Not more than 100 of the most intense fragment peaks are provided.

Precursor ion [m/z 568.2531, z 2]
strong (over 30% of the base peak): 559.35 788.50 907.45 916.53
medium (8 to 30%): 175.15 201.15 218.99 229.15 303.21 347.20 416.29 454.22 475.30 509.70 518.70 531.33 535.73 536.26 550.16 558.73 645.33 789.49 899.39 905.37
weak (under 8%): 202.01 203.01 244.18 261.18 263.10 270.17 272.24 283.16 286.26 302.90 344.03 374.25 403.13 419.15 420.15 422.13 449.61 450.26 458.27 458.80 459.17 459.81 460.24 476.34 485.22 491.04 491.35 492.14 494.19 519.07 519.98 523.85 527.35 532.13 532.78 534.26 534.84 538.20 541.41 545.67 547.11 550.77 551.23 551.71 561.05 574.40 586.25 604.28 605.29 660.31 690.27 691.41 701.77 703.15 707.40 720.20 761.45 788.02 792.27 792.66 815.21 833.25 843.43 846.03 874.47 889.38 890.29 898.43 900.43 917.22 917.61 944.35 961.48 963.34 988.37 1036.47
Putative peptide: VEDM[Oxidation]NDIQR
How sure: 99%
PTMs: oxidation on M4
Formula: C44H74N14O19S
Mass error: -5.2 ppm
Matched intensity: 41%
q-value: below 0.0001
Measured neutral mass: 1134.492 Da
Order not fixed by the main ion series: D3-M4
Peak labels:
y1 +R 175.15
y2 +Q 303.21
y3 +I 416.29
y4 +D 531.33
y5 +N 645.33
y7 +DM[Oxidation] 907.45
y7++ 454.22
y8 +E 1036.47
y8++ 518.70
b2 +VE 229.15
b5 +DM[Oxidation]N 605.29
b6 +D 720.20
b8 +IQ 961.48
y7-H2O 889.38
y8-H2O++ 509.70
b8-NH3 944.35
a2 201.15
parent-H2O++ 559.35
y4 isotope 532.13

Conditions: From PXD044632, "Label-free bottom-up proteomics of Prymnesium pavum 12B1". In terms of species, the sample is from Prymnesium parvum. Conditions of this sample: strain: 12B1; material: lyophilized cell pellet; extract: tryptic peptides (urea/SDS lysate). Proteolysis was carried out with trypsin. These are CID spectra acquired on Orbitrap Fusion. Fragment tolerance: 0.5 m/z.